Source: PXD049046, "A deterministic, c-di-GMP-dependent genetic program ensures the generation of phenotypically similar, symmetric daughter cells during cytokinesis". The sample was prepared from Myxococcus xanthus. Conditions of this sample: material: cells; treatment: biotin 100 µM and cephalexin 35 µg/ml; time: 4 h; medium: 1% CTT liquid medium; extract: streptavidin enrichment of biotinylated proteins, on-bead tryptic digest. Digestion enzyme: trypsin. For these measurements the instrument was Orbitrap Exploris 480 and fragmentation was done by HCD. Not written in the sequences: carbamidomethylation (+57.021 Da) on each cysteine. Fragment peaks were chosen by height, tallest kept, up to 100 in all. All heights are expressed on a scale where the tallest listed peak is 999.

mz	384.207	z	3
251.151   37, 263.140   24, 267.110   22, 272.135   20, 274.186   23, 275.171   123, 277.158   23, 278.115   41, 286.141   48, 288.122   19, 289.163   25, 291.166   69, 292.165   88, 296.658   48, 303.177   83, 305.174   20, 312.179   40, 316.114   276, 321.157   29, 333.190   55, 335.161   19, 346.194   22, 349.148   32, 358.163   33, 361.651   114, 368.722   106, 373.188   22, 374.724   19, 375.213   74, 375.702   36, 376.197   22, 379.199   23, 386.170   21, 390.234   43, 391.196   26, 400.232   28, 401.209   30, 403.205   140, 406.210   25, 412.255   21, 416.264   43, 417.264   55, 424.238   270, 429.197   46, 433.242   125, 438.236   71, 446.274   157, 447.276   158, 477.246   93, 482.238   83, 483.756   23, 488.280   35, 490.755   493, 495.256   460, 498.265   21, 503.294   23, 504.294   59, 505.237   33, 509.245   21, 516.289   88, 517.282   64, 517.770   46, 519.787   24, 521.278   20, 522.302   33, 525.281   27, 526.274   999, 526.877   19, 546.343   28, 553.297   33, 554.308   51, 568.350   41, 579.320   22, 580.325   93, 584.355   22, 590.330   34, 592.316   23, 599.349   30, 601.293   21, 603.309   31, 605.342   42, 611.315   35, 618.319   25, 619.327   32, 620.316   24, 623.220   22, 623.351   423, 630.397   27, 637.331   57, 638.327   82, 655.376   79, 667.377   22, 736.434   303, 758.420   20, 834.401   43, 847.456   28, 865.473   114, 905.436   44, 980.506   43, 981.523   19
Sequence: VADELKGYGAK
Confidence: 0.99
Alternative assignments: none found
PTMs: none
Monoisotopic mass: 1149.6030 Da
Share of listed intensity explained: 56%
Bond coverage: 8 of 10
Neutral mass: 1149.599 Da
Residues whose order the peaks leave open: G9-K11
Fragment annotation:
* 526.274 = y10(2+)
* 490.755 = y9(2+)
* 495.256 = y5
* 623.351 = y6
* 736.434 = y7
* 316.114 = internal ADE
* 424.238 = y8-18(2+)
* 433.242 = y8(2+)
* 275.171 = y3
* 865.473 = y8
* 368.722 = y7(2+)
* 482.238 = y9-17(2+)
* 438.236 = y4
* 286.141 = b3
* 429.197 = internal ADEL
* 980.506 = y9
* 278.115 = internal GYG
* 312.179 = y6(2+)
* 358.163 = internal DEL
* 349.148 = internal GYGA
* 406.210 = internal KGYG
Further peaks fit a co-eluting peptide: KEHELINNR, charge 3, m/z 384.87; its peaks: y2 289.163, y3 403.205, y4 516.289, b5 637.331, y6 758.420